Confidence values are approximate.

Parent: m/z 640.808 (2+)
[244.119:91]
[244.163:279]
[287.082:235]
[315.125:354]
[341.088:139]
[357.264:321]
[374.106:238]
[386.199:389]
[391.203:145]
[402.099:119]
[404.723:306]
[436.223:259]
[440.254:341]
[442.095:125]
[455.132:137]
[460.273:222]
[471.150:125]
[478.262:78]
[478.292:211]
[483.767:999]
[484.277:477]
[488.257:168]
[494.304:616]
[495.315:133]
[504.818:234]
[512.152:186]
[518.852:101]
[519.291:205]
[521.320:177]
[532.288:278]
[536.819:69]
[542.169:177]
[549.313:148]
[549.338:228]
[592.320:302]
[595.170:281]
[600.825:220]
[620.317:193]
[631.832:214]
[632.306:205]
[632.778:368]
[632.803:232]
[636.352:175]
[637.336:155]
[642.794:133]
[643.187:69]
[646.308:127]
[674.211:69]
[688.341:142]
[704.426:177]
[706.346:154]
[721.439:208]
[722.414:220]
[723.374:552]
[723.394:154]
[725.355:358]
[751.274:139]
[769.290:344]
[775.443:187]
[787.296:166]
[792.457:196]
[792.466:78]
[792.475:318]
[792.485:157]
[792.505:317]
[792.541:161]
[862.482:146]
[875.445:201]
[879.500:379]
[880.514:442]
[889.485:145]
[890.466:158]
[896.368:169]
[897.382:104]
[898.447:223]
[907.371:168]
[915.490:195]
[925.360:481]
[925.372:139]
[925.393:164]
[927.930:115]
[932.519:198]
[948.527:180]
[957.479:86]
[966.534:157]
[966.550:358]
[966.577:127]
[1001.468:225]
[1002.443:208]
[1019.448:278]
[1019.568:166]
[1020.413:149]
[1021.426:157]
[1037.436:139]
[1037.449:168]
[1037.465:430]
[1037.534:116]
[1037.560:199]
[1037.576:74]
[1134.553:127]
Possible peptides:
1. Y[Phospho]ASSANLHLPK 99%
Mods: phosphorylation on Y1; Molecular formula: C54H86N15O19P; Theoretical neutral mass: 1279.5962 Da; Explained intensity: 30%; Source protein: Alpha-1-antiproteinase (SERPINA1, P34955); Location: 302-312; Species: Bos taurus; Order taken from the database: H8-L9, P10-K11
Explained peaks: 244.163 is y2 | 287.082 is a2 | 374.106 is a3 | 386.199 is internal-SANL | 402.099 is b3 | 440.254 is y8^2+ | 483.767 is y9^2+ | 494.304 is y4 | 519.291 is y10^2+ | 542.169 is b5-H2O | 674.211 is b6 | 721.439 is y6 | 769.290 is b7-H2O | 775.443 is y7-NH3 | 787.296 is b7 | 792.475 is y7 | 862.482 is y8-NH3 | 879.500 is y8 | 948.527 is y9-H2O | 966.534 is y9 | 1019.448 is b9-H2O | 1019.568 is y10-H2O | 1020.413 is b9-NH3 | 1037.449 is b9 | 1037.576 is y10

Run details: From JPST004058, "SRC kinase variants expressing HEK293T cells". Derived from Homo sapiens. Conditions of this sample: strain: HEK293T; material: cell lysate; extract: TiO2 phosphopeptide enrichment. Peptides were produced with trypsin as the protease.